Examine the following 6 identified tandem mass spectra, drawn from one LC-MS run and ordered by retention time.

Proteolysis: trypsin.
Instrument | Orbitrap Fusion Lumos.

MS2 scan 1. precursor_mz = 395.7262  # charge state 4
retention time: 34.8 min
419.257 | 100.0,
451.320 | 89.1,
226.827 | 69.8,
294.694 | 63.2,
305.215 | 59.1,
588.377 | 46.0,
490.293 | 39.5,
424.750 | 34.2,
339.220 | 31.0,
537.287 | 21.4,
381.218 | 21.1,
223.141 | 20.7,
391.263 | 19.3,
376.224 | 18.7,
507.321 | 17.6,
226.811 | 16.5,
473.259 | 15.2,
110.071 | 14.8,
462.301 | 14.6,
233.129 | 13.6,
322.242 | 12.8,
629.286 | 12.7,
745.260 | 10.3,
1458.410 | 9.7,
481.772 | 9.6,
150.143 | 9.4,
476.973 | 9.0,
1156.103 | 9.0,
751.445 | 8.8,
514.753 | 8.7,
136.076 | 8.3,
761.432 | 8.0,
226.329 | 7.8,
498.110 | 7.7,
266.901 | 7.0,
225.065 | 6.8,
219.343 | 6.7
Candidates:
1. [+304.2071]-NAQNPYHK[+304.2071] [very strong]
Matched intensity: 62% | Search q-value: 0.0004
Peak identities: 451.320 y(1), 588.377 y(2), 294.694 y(2)++, 751.445 y(3), 376.224 y(3)++, 424.750 y(4)++, 481.772 y(5)++, 419.257 b(1), 490.293 b(2), 537.287 y(6)-NH3++, 391.263 a(1), 462.301 a(2), 110.071 imm(H), 136.076 imm(Y), 305.215 intact tag

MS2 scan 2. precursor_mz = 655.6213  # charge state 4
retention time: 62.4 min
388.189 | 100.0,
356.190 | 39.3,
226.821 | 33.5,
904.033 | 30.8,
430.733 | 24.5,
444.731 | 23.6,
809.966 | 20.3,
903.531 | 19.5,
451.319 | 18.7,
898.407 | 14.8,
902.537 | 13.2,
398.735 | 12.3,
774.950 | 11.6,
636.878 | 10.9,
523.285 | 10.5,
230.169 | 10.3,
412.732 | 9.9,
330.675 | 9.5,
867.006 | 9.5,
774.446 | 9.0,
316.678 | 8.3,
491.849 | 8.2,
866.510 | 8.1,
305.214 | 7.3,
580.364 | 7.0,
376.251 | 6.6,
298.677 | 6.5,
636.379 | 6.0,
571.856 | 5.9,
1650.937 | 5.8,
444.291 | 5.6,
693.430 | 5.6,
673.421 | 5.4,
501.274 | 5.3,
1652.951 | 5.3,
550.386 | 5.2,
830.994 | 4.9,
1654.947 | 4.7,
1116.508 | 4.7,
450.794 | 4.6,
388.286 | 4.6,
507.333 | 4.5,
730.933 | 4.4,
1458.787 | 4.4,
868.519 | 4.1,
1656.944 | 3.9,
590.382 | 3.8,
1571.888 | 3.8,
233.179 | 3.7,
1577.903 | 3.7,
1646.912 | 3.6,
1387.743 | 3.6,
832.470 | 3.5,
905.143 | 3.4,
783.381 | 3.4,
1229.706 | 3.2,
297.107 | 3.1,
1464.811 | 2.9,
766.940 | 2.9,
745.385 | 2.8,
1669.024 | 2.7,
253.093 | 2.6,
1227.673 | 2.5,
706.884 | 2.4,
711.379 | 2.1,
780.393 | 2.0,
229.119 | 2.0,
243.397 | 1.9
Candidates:
1. [+304.2071]-AM[+15.9949]HDIIASDTFDK[+304.2071]VK[+304.2071] [very strong]
Matched intensity: 41% | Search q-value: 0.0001
Peak identities: 451.319 y(1), 550.386 y(2), 491.849 y(3)++, 673.421 y(6)++, 730.933 y(7)++, 774.446 y(8)++, 809.966 y(9)++, 866.510 y(10)++, 376.251 b(1), 523.285 b(2), 330.675 b(3)++, 388.189 b(4)++, 444.731 b(5)++, 501.274 b(6)++, 305.214 intact tag, 774.950 y(8)++ M+1, 867.006 y(10)++ M+1

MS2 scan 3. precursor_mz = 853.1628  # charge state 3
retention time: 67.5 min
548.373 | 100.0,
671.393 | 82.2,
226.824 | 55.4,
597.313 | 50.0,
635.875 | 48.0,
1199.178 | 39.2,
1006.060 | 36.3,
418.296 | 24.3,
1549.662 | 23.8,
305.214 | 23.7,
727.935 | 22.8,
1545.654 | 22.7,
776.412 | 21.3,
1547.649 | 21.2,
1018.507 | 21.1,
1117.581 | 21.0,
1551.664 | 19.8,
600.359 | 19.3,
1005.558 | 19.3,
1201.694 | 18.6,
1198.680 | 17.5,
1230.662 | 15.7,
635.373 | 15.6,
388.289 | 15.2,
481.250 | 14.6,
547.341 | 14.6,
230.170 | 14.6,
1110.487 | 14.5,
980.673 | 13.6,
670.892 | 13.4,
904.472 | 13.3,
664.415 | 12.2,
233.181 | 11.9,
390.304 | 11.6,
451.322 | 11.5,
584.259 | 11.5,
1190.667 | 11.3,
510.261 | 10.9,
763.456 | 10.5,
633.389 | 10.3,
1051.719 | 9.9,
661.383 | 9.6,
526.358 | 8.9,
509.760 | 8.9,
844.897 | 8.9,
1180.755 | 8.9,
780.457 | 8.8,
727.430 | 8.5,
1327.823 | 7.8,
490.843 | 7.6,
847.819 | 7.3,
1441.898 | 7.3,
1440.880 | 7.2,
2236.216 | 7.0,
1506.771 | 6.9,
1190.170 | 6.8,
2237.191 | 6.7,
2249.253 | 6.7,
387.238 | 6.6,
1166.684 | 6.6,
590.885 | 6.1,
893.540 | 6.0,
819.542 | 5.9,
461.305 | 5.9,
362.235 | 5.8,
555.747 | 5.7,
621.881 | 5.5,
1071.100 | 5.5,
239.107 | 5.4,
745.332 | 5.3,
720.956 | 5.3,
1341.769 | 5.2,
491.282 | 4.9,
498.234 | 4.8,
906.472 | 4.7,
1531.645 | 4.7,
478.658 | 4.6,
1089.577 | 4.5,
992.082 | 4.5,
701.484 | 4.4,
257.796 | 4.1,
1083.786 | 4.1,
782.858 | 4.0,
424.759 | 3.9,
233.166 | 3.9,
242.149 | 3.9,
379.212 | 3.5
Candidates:
1. [+304.2071]-IENDQGGVIFEAK[+304.2071]PK[+304.2071] [very strong]
Matched intensity: 36% | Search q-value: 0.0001
Peak identities: 451.322 y(1), 548.373 y(2), 980.673 y(3), 490.843 y(3)++, 1051.719 y(4), 526.358 y(4)++, 1180.755 y(5), 590.885 y(5)++, 1327.823 y(6), 664.415 y(6)++, 720.956 y(7)++, 418.296 b(1), 547.341 b(2), 661.383 b(3), 776.412 b(4), 904.472 b(5), 1018.507 b(7), 1117.581 b(8), 1230.662 b(9), 1506.771 b(11), 1005.558 b(13)++, 390.304 a(1), 633.389 a(3), 780.457 internal-FEAK[+304.2071], 305.214 intact tag, 1006.060 b(13)++ M+1

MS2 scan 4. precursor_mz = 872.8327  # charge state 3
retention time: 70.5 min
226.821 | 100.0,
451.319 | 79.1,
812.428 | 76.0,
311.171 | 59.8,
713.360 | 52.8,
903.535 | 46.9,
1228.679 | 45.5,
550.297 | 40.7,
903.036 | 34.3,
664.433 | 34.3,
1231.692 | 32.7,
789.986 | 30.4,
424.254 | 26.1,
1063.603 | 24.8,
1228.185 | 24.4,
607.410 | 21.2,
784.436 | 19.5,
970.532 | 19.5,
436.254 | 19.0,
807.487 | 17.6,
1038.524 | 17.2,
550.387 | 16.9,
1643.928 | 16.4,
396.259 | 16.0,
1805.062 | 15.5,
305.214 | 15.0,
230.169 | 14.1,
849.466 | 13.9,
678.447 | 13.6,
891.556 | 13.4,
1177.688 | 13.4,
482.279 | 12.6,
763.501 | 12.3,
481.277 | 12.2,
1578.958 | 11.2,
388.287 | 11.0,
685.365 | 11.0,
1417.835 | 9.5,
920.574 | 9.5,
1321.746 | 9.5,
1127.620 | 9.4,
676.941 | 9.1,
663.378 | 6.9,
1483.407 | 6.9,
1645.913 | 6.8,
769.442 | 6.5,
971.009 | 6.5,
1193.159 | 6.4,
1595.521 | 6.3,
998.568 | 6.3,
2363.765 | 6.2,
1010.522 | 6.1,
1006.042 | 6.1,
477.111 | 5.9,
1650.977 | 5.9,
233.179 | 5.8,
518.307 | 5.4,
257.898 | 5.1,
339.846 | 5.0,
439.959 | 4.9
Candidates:
1. [+304.2071]-MNYVPEPEK[+304.2071]IEAGVK[+304.2071] [very strong]
Matched intensity: 47% | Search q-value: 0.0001
Peak identities: 451.319 y(1), 550.387 y(2), 607.410 y(3), 678.447 y(4), 807.487 y(5), 920.574 y(6), 676.941 y(7)++, 1578.958 y(9), 789.986 y(9)++, 1805.062 y(11), 903.036 y(11)++, 436.254 b(1), 550.297 b(2), 713.360 b(3), 812.428 b(4), 1038.524 b(6), 685.365 a(3), 784.436 a(4), 1010.522 a(6), 305.214 intact tag, 903.535 y(11)++ M+1

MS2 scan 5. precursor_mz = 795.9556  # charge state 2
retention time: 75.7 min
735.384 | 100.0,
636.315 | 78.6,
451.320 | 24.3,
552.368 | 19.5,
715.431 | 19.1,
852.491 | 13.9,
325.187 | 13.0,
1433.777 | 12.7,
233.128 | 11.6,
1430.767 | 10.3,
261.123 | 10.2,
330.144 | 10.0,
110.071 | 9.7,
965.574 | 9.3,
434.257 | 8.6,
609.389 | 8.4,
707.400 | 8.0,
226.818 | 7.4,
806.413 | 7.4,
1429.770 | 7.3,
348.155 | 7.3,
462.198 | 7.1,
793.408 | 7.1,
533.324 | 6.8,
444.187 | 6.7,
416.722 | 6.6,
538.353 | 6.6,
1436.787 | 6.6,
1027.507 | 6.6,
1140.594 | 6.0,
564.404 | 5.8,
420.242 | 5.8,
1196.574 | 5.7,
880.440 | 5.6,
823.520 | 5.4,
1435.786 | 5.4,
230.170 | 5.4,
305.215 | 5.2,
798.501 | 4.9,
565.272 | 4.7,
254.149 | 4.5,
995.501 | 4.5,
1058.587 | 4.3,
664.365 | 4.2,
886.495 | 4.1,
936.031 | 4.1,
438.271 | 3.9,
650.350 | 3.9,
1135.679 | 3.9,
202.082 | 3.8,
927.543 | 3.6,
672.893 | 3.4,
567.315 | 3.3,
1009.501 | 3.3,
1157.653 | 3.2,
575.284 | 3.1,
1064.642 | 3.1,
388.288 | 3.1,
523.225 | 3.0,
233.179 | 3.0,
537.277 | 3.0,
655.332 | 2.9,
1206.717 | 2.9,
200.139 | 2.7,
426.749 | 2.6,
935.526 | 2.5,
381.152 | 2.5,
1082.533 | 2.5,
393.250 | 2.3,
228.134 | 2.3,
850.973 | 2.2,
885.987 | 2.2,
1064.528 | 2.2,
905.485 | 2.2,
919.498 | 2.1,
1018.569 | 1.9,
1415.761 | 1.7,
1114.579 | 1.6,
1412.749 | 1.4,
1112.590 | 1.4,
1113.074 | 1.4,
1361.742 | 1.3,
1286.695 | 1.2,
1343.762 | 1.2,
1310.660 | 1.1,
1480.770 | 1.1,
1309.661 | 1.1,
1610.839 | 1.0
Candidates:
1. [+304.2071]-EVMESFIK[+304.2071] [strong]
Matched intensity: 16% | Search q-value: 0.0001
Peak identities: 451.320 y(1), 564.404 y(2), 798.501 y(4), 927.543 y(5), 1058.587 y(6), 1157.653 y(7), 434.257 b(1), 533.324 b(2), 664.365 b(3), 793.408 b(4), 880.440 b(5), 1027.507 b(6), 1140.594 b(7), 1009.501 b(6)-H2O, 1112.590 a(7), 305.215 intact tag

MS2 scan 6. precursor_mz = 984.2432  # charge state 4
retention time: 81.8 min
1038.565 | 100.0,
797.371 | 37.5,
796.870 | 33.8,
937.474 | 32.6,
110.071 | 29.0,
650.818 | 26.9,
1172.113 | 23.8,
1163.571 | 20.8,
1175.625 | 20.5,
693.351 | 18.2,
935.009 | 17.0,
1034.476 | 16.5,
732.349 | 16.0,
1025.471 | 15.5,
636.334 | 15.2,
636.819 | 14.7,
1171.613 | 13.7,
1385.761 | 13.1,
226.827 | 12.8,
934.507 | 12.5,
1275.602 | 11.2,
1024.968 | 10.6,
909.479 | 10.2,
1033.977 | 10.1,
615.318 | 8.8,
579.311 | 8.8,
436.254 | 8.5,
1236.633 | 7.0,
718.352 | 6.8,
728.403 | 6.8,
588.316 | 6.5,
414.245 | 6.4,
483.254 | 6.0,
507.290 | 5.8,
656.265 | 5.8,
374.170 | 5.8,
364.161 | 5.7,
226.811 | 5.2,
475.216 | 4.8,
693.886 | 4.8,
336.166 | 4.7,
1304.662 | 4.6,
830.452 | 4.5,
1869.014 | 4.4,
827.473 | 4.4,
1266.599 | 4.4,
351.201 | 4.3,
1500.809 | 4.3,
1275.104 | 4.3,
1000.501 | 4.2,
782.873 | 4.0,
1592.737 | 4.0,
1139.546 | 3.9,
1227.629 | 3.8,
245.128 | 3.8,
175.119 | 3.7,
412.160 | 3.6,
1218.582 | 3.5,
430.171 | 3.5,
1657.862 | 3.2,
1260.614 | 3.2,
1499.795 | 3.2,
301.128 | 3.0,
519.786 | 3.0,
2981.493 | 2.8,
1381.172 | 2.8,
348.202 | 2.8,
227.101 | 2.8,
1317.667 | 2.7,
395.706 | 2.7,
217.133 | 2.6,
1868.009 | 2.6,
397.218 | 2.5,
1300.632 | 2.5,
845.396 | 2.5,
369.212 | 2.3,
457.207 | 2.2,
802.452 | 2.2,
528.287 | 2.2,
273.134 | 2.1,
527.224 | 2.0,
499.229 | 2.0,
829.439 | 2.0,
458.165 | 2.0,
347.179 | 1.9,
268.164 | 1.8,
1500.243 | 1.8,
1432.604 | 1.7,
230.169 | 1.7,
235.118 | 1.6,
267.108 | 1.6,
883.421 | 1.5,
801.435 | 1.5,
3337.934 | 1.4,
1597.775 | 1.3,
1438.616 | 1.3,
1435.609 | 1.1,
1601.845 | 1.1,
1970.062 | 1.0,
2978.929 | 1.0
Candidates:
1. [+304.2071]-MAEGPFPEHYEPFETPLGTNPLHPNVISNPAAR [very strong]
Matched intensity: 84% | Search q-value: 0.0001
Peak identities: 175.119 y(1), 414.245 y(4), 528.287 y(5), 615.318 y(6), 728.403 y(7), 827.473 y(8), 1038.565 y(10), 519.786 y(10)++, 1175.625 y(11), 588.316 y(11)++, 1385.761 y(13), 1499.795 y(14), 1657.862 y(16), 829.439 y(16)++, 1868.009 y(18), 934.507 y(18)++, 1171.613 y(22)++, 1317.667 y(24)++, 436.254 b(1), 507.290 b(2), 636.334 b(3), 693.351 b(4), 937.474 b(6), 1163.571 b(8), 1300.632 b(9), 650.818 b(9)++, 732.349 b(10)++, 1592.737 b(11), 796.870 b(11)++, 845.396 b(12)++, 1033.977 b(15)++, 1275.104 b(20)++, 397.218 y(4)-NH3, 579.311 y(11)-H2O++, 1227.629 y(23)-NH3++, 1024.968 b(15)-H2O++, 909.479 a(6), 217.133 internal-PF-CO, 227.101 internal-PE, 235.118 internal-HP, 245.128 internal-PF, 267.108 internal-EH, 268.164 internal-PLG, 273.134 internal-HY-CO, 301.128 internal-HY, 348.202 internal-PLH, 364.161 internal-PEH, 369.212 internal-TPLG, 374.170 internal-FPE, 412.160 internal-EHY-H2O, 430.171 internal-EHY, 475.216 internal-PFET, 483.254 internal-PLGTN, 527.224 internal-PEHY, 656.265 internal-PEHYE, 110.071 imm(H), 797.371 b(11)++ M+1, 935.009 y(18)++ M+1, 1025.471 b(15)-H2O++ M+1, 1034.476 b(15)++ M+1, 1172.113 y(22)++ M+1, 1275.602 b(20)++ M+1, 1500.809 y(14) M+1, 1869.014 y(18) M+1